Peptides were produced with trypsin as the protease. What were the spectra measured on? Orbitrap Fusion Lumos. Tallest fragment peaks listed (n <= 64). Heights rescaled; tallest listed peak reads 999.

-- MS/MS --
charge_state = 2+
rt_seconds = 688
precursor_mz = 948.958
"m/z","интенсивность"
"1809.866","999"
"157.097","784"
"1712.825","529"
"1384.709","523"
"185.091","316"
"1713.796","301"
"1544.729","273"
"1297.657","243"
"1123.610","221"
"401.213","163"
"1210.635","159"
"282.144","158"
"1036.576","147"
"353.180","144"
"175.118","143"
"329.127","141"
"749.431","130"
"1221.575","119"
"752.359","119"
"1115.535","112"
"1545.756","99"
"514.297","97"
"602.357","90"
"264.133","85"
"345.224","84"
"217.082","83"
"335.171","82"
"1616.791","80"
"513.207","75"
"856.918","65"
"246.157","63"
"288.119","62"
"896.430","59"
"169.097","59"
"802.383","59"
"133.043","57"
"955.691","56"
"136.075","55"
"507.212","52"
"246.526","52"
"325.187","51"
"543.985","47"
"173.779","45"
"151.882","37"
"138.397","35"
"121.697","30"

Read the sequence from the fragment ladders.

Precursor m/z = 948.958, charge = 2+, neutral mass = 1895.901 Da.

y series, read from the C-terminus, starting from water plus a proton (19.018):
y1 175.118: +156.100 = R
y2 246.157: +71.039 = A
y3 345.224: +99.067 = V
y 602.357: +257.133 = tentatively A + W, or E + K, or R + T, order unknown
y 749.431: +147.074 = F
y 1036.576: +287.145 = tentatively M + R, or T + W, order unknown
y 1123.610: +87.034 = S
y 1210.635: +87.025 = S
y 1297.657: +87.022 = S
y 1544.729: +247.072 = tentatively C(+57.02) + S, order unknown
y 1712.825: +168.096 = tentatively A + P, order unknown
y 1809.866: +97.041 = P
Step from the final y ion to the whole peptide (MH+): 87.04 = S

With a proton (1.007) as the starting point, the b ladder from the N-terminus reads:
b2 185.091: +184.084 = tentatively P + S, order unknown
b3 282.144: +97.053 = P
b4 353.180: +71.036 = A
b5 513.207: +160.027 = C(+57.02)

Given the precursor mass, the b ion at 513.207 and the y ion at 1297.657 break bonds that are 87.05 apart: S

These steps get as far as SPPAC(cam)SSSS(287.145 Da)F(257.133 Da)VAR, leaving the gaps open.

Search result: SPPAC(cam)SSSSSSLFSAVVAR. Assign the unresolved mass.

SSL accounts for the 287.145 gap (calc. 287.148).
SAV accounts for the 257.133 gap (calc. 257.138).
Its calculated mass is 1895.905 Da, and the precursor gives 1895.901.

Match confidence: 99%
Annotated peaks: 1809.866: y18, 157.097: a2, 1712.825: y17, 1384.709: y14, 185.091: b2, 1544.729: y15, 1297.657: y13, 1123.610: y11, 1210.635: y12, 282.144: b3, 1036.576: y10, 353.180: b4, 175.118: y1, 329.127: internal PAC(cam), 749.431: y7, 602.357: y6, 264.133: b3-H2O, 345.224: y3, 335.171: b4-H2O, 513.207: b5, 856.918: y17++, 246.157: y2, 896.430: y18-H2O++, 169.097: internal PA, 133.043: immonium C(cam), 325.187: a4